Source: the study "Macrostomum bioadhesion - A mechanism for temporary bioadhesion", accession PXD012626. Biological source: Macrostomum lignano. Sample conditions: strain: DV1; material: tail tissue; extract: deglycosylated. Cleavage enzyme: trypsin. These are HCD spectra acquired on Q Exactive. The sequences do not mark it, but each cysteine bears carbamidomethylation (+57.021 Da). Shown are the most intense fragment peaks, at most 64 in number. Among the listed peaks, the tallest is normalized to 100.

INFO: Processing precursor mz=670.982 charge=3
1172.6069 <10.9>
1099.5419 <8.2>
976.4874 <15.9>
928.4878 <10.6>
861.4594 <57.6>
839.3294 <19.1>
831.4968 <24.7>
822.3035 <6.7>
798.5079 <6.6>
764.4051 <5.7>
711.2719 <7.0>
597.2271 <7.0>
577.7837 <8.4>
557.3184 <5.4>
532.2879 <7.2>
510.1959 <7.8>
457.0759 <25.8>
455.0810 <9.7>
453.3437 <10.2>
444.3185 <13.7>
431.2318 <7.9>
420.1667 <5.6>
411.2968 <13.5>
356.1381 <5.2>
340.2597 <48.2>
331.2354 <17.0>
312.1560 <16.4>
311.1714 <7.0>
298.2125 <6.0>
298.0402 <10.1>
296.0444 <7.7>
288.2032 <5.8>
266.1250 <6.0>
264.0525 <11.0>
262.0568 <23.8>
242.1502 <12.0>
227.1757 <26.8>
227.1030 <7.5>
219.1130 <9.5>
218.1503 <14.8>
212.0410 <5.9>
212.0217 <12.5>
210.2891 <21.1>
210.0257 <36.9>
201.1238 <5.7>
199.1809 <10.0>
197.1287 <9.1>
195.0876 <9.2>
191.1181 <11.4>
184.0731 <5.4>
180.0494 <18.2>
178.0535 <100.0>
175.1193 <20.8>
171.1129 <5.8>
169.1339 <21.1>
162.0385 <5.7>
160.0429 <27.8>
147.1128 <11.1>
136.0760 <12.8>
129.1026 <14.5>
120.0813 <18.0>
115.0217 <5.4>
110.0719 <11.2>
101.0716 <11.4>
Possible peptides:
#1 GHAEDSNQPVDPSQNFLR (prob. 99%)
PTMs: none; Share of listed intensity explained: 28%; Cleavages seen: 11 of 17; Measured neutral mass: 2009.924 Da
Interpreted peaks:
* 861.4594 = y_7
* 175.1193 = y_1
* 839.3294 = b_8
* 120.0813 = Imm-F
* 312.1560 = internal PVD
* 976.4874 = y_8
* 101.0716 = Imm-Q
* 110.0719 = Imm-H
* 1172.6069 = y_10
* 195.0876 = b_2
* 431.2318 = y_7++
* 510.1959 = b_5
* 532.2879 = y_4-NH3
* 711.2719 = b_7
* 597.2271 = b_6
* 822.3035 = b_8-NH3
* 266.1250 = b_3
* 288.2032 = y_2
* 764.4051 = y_6
* 420.1667 = b_8++
* 356.1381 = b_7++